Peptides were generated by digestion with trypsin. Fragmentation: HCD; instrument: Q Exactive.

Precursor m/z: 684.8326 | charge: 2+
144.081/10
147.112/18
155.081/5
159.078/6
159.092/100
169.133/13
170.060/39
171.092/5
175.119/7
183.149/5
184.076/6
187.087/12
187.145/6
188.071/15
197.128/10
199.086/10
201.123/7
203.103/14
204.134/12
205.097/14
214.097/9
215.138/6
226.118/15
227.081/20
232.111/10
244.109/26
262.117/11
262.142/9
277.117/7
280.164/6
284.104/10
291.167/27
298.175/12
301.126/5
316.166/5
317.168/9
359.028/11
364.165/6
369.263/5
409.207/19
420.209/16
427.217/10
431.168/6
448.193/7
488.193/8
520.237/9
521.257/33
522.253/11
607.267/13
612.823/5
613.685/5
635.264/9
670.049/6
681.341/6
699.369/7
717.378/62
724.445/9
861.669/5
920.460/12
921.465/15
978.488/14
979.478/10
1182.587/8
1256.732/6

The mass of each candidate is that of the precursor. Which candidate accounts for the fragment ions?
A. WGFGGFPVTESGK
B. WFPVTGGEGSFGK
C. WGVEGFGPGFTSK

A = WGFGGFPVTESGK. Tally of matched b and y ions: 11 for A, 3 for B and 3 for C.

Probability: 99%
Annotation: 147.112 -> y_1, 159.092 -> immonium W, 169.133 -> int PV-CO, 197.128 -> int PV, 201.123 -> int VT, 204.134 -> y_2, 205.097 -> int GF, 244.109 -> b_2, 262.117 -> int GFG, 280.164 -> int PVT-H2O, 291.167 -> y_3, 298.175 -> int PVT, 420.209 -> y_4, 427.217 -> int PVTE, 448.193 -> b_4, 521.257 -> y_5, 699.369 -> y_7-H2O, 717.378 -> y_7, 921.465 -> y_9, 978.488 -> y_10, 1182.587 -> y_12